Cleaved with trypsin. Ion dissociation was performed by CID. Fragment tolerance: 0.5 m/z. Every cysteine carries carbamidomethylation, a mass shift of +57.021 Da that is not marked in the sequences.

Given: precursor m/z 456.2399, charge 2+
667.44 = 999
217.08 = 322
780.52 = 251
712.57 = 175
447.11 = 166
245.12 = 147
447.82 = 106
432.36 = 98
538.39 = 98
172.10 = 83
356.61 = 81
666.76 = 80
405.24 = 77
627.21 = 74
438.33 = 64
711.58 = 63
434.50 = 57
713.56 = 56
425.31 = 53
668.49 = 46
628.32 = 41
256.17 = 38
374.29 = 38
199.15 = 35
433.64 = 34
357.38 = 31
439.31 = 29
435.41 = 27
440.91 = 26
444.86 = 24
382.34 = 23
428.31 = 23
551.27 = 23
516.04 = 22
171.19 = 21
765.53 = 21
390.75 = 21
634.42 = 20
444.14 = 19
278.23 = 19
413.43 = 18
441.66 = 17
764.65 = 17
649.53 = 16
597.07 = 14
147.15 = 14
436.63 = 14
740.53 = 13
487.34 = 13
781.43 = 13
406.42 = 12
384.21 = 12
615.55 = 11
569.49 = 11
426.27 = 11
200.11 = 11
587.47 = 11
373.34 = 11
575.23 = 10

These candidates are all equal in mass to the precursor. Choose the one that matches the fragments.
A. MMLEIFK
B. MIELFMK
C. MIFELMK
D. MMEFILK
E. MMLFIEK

Candidate B.

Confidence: 0.99
Assigned peaks: 217.08: a2, 245.12: b2, 374.29: b3, 390.75: y6^2, 425.31: y3, 426.27: y3 13C, 447.11: prec-H2O^2, 538.39: y4, 667.44: y5, 668.49: y5 13C, 765.53: b6, 780.52: y6, 781.43: y6 13C